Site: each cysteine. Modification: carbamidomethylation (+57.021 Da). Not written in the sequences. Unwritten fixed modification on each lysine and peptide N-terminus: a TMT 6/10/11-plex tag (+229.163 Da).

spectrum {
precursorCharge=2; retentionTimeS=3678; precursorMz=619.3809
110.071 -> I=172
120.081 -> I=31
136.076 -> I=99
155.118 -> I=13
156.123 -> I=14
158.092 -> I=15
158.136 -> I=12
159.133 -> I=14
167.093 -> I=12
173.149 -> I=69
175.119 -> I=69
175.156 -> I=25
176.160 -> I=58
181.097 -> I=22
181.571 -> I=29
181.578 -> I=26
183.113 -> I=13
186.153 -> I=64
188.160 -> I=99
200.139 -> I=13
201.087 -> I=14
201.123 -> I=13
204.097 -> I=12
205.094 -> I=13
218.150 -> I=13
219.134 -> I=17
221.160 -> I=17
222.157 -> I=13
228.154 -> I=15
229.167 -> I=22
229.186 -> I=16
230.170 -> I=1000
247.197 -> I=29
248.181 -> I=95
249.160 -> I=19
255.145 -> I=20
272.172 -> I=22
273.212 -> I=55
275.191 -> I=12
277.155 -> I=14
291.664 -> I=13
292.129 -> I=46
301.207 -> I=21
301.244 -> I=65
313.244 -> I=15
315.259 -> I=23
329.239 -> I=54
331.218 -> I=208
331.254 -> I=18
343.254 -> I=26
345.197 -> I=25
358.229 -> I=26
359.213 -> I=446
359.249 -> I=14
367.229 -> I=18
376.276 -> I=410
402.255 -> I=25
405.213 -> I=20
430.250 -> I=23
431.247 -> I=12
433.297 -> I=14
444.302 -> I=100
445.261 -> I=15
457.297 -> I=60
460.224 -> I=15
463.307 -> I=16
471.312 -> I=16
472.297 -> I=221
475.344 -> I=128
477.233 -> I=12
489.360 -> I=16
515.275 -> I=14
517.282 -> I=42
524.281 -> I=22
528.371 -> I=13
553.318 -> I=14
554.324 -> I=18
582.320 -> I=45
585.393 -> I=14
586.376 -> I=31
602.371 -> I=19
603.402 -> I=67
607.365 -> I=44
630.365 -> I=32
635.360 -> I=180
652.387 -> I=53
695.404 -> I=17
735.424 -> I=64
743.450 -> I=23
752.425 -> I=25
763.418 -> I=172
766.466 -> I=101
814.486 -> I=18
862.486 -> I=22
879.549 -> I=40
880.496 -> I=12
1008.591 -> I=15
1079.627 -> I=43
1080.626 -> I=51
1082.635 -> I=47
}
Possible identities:
1. IEYGAVK | fair
Fragment annotation:
376.276	y1
475.344	y2
603.402	y4
766.466	y5
343.254	b1
472.297	b2
635.360	b3
763.418	b5
862.486	b6
359.249	y1-NH3
528.371	y3-H2O
585.393	y4-H2O
586.376	y4-NH3
315.259	a1
444.302	a2
607.365	a3
735.424	a5
292.129	int YGA
136.076	imm(Y)
230.170	intact tag

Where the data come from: The sample originates from Mus musculus. Proteins were cut into peptides with trypsin. Data were collected with HCD fragmentation on Orbitrap Eclipse.